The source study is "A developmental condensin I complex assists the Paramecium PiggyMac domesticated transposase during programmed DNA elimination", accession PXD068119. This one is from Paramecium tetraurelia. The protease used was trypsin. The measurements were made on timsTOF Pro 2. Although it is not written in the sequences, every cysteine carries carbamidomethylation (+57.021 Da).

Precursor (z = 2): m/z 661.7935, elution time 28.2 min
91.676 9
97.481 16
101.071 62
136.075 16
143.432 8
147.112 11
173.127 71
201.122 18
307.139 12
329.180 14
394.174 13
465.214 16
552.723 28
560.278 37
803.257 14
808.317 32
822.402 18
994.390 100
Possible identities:
1. SLQWNNDASCK 99%
Modifications: only the fixed ones | Elemental formula: C54H83N17O20S | Theoretical neutral mass: 1321.5721 Da | Mass error: +0.3 ppm | Bond coverage: 7 of 10 | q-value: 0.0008 | Precursor neutral mass: 1321.572 Da | Residues whose order the peaks leave open: S1-L2, N5-D7
Ions assigned: 147.112: y(1), 307.139: y(2), 394.174: y(3), 465.214: y(4), 808.317: y(7), 994.390: y(8), 201.122: b(2), 329.180: b(3), 552.723: y(9)-H2O++, 173.127: a(2), 101.071: imm. Q